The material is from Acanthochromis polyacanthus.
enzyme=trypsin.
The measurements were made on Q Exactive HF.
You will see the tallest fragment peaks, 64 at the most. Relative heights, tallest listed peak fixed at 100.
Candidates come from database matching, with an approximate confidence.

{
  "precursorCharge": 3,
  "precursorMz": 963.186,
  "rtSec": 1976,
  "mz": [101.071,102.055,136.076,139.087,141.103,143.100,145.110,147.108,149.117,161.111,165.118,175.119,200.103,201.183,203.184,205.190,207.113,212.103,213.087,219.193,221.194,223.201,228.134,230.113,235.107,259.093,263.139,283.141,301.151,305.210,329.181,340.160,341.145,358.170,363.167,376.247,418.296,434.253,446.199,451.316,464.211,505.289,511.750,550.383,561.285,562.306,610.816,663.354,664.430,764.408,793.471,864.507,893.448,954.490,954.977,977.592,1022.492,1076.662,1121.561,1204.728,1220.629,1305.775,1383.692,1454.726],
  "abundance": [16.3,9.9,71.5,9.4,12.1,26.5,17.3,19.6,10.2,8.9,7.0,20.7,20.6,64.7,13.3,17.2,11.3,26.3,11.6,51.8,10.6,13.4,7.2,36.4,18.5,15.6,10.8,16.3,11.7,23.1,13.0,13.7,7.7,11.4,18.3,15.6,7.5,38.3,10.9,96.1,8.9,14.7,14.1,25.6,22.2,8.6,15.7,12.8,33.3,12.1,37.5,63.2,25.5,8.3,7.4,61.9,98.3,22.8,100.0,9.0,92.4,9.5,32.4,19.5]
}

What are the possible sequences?
[iTRAQ8plex]-EAGTTEEVVYAQTQVIAENVK[iTRAQ8plex]
Match probability: 0.99

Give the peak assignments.
m/z 451.32: y1
m/z 550.38: y2
m/z 664.43: y3
m/z 793.47: y4
m/z 864.51: y5
m/z 977.59: y6
m/z 1076.66: y7
m/z 1204.73: y8
m/z 1305.78: y9
m/z 434.25: b1
m/z 505.29: b2
m/z 562.31: b3
m/z 663.35: b4
m/z 764.41: b5
m/z 893.45: b6
m/z 1022.49: b7
m/z 1121.56: b8
m/z 1220.63: b9
m/z 1383.69: b10
m/z 1454.73: b11
m/z 200.10: internal AQ
m/z 207.11: internal YA-CO
m/z 212.10: internal QT-H2O
m/z 228.13: internal QV
m/z 230.11: internal QT
m/z 235.11: internal YA
m/z 259.09: internal EE
m/z 263.14: internal VY
m/z 283.14: internal AQT-H2O
m/z 301.15: internal AQT
m/z 329.18: internal TQV
m/z 340.16: internal QTQ-H2O
m/z 358.17: internal QTQ
m/z 363.17: internal YAQ
m/z 464.21: internal YAQT
m/z 101.07: imm Q
m/z 102.06: imm E
m/z 136.08: imm Y
m/z 305.21: intact tag

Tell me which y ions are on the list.
y1, y2, y3, y4, y5, y6, y7, y8 and y9.

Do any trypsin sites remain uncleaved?
Zero.

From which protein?
Triosephosphate isomerase (A0A3Q1FIP2), residues 135 to 155.